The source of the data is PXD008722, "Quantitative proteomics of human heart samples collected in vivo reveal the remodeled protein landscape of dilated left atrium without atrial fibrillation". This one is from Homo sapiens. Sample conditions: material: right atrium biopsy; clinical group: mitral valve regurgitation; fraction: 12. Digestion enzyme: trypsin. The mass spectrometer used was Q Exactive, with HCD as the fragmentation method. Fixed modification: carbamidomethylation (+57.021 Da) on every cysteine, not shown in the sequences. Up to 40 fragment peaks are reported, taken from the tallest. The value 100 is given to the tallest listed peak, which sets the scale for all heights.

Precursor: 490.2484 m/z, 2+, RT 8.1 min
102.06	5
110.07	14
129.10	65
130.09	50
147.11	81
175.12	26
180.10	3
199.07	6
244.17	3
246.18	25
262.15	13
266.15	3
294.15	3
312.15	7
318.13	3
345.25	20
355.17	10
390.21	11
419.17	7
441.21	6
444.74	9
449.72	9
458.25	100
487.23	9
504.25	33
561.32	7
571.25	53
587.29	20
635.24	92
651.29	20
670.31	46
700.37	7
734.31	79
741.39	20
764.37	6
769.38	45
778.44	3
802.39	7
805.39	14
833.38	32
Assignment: RM[Oxidation]DTDVVK, firm
Modifications: oxidation on M2
Molecular formula: C39H70N12O15S
Calculated monoisotopic mass: 978.4804 Da
Precursor error: +1.9 ppm
Intensity explained: 75%
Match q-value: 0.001
Protein match: Ubiquitin-conjugating enzyme E2 H (UBE2H, P62256)
Position in protein: 10-17
Observed mass: 978.482 Da
Order taken from the database: R1-D3, T4-D5
Annotation:
- 147.11: y1
- 246.18: y2
- 345.25: y3
- 561.32: y5
- 419.17: b3
- 635.24: b5
- 318.13: b5(2+)
- 734.31: b6
- 833.38: b7
- 129.10: y1-H2O
- 130.09: y1-NH3
- 355.17: b3-CH4SO
- 571.25: b5-CH4SO
- 670.31: b6-CH4SO
- 769.38: b7-CH4SO
- 805.39: a7
- 458.25: p-CH4SO(2+)